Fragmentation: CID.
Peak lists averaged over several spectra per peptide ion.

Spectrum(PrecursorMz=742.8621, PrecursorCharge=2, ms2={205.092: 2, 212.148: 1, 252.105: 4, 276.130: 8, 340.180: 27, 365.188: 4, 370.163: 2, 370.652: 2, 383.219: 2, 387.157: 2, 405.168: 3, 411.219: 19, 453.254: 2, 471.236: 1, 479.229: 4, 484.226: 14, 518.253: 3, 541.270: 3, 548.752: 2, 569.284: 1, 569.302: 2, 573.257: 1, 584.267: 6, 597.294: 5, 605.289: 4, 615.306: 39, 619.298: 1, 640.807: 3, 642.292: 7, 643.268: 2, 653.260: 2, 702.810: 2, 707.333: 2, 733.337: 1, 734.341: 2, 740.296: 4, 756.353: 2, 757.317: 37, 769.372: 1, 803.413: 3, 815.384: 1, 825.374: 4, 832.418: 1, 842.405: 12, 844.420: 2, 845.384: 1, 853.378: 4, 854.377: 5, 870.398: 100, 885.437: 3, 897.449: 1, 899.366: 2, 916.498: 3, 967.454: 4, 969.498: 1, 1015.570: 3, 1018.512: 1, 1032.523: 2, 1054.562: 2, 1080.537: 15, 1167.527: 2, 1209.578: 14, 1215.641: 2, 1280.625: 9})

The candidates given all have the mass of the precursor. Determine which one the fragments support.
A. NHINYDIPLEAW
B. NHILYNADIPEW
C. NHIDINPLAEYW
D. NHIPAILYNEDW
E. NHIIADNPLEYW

A
Matching the b and y ions to the spectrum gives 18 for A, 7 for B, 6 for C, 5 for D and 6 for E.

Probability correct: 99%
Assignments: [(205.092, "y1"), (252.105, "b2"), (276.130, "y2"), (340.180, "int(PLE)"), (365.188, "b3"), (370.163, "b6-H2O++"), (370.652, "b6-NH3++"), (387.157, "y3-H2O"), (405.168, "y3"), (411.219, "int(PLEA)"), (479.229, "b4"), (484.226, "b8++"), (518.253, "y4"), (597.294, "y5-H2O"), (605.289, "b10++"), (615.306, "y5"), (640.807, "b11++"), (642.292, "b5"), (734.341, "p-NH3++"), (740.296, "b6-NH3"), (757.317, "b6"), (842.405, "a7"), (853.378, "b7-NH3"), (870.398, "b7"), (967.454, "b8"), (1080.537, "b9"), (1209.578, "b10"), (1280.625, "b11")]